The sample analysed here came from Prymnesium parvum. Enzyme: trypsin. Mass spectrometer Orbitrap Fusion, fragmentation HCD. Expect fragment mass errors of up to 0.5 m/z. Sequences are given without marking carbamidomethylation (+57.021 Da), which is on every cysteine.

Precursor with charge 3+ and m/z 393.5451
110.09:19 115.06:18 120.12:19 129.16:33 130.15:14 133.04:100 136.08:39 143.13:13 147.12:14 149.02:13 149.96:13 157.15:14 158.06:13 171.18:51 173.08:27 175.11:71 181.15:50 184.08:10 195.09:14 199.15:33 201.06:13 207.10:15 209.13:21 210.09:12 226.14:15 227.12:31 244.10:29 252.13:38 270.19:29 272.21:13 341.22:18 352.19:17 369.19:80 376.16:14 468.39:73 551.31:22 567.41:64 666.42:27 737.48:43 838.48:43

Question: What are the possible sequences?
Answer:
- DQPTAVVVGHR, probability 99%

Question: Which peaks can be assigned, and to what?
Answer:
110.09 imm H
175.11 y1
226.14 b2-H2O
227.12 b2-NH3
244.10 b2
341.22 b3
352.19 y3-NH3
369.19 y3
468.39 y9 2+ or y4
567.41 y5
666.42 y6
737.48 y7
838.48 y8

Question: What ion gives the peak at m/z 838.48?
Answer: m/z: 838.48 | Ion: y8 | Description: the last 8 residues (TAVVVGHR), charge 1+

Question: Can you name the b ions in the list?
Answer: b2 and b3.